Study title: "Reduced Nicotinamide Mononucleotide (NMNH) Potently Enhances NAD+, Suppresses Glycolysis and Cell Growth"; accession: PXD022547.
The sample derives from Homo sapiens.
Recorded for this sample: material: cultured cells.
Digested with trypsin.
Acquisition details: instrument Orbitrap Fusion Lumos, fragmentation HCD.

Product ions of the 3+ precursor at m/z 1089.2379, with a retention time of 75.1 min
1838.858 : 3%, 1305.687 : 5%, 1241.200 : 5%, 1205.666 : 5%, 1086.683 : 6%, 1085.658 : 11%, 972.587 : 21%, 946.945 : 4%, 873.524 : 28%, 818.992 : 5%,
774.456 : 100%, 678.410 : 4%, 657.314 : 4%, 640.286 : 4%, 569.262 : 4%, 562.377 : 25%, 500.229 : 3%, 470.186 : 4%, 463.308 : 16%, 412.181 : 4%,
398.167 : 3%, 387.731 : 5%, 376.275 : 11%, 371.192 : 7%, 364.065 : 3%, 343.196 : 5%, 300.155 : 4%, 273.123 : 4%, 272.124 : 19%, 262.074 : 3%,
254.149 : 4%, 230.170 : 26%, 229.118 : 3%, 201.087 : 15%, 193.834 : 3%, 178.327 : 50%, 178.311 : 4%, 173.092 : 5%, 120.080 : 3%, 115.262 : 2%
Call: AEAVESAQAGDK(+229.16)C(+57.02)DFTGTLIVVPDVSK(+229.16), 90%
Calculated monoisotopic mass: 3264.6954 Da
Share of listed intensity explained: 68%
Bond coverage: 10 of 26
Species: Homo sapiens
Measured neutral mass: 3264.692 Da
Fragment annotation: {"774.456": "y5", "873.524": "y6", "230.170": "whole tag", "562.377": "y3", "972.587": "y7", "272.124": "b3", "463.308": "y2", "201.087": "b2", "376.275": "y1", "371.192": "b4", "387.731": "y5^2", "343.196": "a4", "173.092": "a2", "300.155": "internal-EAV", "640.286": "b7-H2O", "120.080": "F immonium", "500.229": "b5", "229.118": "internal-VE"}